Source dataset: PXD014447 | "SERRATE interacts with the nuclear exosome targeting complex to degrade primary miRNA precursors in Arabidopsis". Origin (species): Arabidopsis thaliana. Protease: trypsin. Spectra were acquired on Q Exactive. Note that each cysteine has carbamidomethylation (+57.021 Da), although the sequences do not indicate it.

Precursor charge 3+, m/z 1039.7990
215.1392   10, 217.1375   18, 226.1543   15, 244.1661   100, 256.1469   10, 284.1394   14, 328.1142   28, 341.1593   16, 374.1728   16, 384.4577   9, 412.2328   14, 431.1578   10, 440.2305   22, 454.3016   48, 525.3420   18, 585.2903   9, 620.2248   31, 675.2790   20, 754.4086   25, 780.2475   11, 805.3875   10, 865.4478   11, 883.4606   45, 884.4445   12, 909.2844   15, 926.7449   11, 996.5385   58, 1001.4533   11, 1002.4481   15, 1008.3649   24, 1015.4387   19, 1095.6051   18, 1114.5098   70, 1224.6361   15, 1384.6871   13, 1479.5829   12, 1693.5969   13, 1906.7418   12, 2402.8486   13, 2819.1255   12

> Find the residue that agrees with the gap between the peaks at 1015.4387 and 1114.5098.
Peak-to-peak difference 99.0711; matches valine (V), residue mass 99.0684.

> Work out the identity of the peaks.
244.1661 [y2 +PK] | 454.3016 [y4 +PI] | 525.3420 [y5 +A] | 754.4086 [y7 +ND] | 883.4606 [y8 +E] | 996.5385 [y9 +I] | 1095.6051 [y10 +V] | 1224.6361 [y11 +E] | 1384.6871 [y12 +C] | 1002.4481 [y17^2] | 374.1728 [b3 +MIE] | 675.2790 [b5 +WD] | 1015.4387 [b8 +PWG] | 1114.5098 [b9 +V] | 226.1543 [y2-H2O] | 865.4478 [y8-H2O] | 217.1375 [a2] | 256.1469 [int PW-CO] | 284.1394 [int PW] | 328.1142 [int PDD] | 341.1593 [int PWG] | 431.1578 [int EWD] | 440.2305 [int PWGV] | 620.2248 [int PDDYE] | 780.2475 [int PDDYEC]

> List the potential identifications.
MIEWDPWGVPDDYECEVIENDAPIPK, probability 0.99

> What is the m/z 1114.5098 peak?
m/z 1114.5098, ion b9, the first 9 residues (MIEWDPWGV), charge 1+.